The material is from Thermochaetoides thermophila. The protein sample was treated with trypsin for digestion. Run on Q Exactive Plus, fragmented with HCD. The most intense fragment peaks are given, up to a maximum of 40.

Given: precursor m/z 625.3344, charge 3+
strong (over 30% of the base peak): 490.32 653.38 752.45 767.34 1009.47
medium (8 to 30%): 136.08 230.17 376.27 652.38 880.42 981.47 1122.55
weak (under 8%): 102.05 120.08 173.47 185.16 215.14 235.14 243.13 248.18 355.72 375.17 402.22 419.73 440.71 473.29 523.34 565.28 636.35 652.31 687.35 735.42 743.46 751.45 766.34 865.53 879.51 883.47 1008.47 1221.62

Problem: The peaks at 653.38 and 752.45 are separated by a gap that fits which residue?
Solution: The distance between the peaks is 99.07, which fits the residue mass of valine (V), 99.07.

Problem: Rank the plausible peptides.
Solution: [TMT6plex]-GDYSDIEIVYNK[TMT6plex]
Confidence: almost certain, 99%

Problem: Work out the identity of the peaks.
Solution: imm. E = 102.05; imm. Y = 136.08; int IE-CO = 215.14; intact tag = 230.17; int IE = 243.13; y1 = 376.27; b2 = 402.22; y2-NH3 = 473.29; y2 = 490.32; b3 = 565.28; y3-NH3 = 636.35; b4 = 652.31; y3 = 653.38; y4-NH3 = 735.42; y4 = 752.45; b5 = 767.34; y5 = 865.53; b6 = 880.42; a7 = 981.47; b7 = 1009.47; b8 = 1122.55; b9 = 1221.62

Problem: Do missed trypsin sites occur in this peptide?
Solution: No missed cleavages.

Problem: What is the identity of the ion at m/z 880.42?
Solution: m/z 880.42 represents b6, namely the first 6 residues (GDYSDI), charge 1+.

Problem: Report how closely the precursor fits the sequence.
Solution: Against the calculated m/z of 625.3364, the error is -3.3 ppm.